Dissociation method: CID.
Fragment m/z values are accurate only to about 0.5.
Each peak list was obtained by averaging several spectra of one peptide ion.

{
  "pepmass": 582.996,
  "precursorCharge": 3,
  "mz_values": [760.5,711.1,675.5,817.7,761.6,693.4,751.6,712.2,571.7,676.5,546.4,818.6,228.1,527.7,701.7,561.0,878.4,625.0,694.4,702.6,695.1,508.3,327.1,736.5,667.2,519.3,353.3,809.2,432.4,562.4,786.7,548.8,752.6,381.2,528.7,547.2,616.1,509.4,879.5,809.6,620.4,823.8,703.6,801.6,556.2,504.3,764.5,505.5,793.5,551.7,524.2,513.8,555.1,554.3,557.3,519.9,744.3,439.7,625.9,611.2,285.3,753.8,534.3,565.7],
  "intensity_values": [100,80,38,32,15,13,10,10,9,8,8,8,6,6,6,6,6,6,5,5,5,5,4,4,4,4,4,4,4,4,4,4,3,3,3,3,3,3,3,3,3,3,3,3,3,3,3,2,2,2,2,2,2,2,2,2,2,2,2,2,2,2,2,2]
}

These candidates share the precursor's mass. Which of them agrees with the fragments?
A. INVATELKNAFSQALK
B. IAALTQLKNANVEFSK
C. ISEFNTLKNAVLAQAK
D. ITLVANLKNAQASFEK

(A)

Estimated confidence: confident
Assigned peaks:
693.4	y6
764.5	y7
878.4	y8
439.7	y8++
675.5	y12++
711.1	y13++
760.5	y14++
817.7	y15++
228.1	b2
327.1	b3
751.6	y14-H2O++
381.2	b4-NH3
694.4	y6 isotope
879.5	y8 isotope